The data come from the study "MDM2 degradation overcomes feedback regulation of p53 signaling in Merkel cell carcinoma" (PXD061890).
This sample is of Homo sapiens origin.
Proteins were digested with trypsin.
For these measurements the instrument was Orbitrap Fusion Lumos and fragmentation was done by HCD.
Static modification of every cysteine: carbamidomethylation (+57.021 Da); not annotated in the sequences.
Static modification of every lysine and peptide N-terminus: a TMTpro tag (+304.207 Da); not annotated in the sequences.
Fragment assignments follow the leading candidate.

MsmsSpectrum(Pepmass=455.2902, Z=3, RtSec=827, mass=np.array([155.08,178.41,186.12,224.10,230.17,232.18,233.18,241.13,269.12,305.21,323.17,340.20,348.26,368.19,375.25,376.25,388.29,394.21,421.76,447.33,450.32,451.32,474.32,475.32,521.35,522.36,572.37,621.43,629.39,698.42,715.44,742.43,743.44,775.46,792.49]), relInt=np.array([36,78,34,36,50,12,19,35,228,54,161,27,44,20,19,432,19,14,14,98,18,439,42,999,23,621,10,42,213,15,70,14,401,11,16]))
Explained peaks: PG internal at 155.08, PGN internal at 269.12, tag ion at 305.21, a1 at 348.26, VPGN internal at 368.19, b1 at 376.25, a2 at 447.33, y1 at 451.32, b2 at 475.32, y2 at 522.36, b3 at 572.37, y3 at 621.43, b4 at 629.39, a5 at 715.44, b5 at 743.44, y5-NH3 at 775.46, y5 at 792.49
Putative peptide: AVPGNVAK
Certainty: 99%
Modifications: only the fixed ones; Molecular formula: C49[13C]14H108N12[15N]4O16; Explained intensity: 86%; Protein's organism: Homo sapiens; Observed mass: 1362.849 Da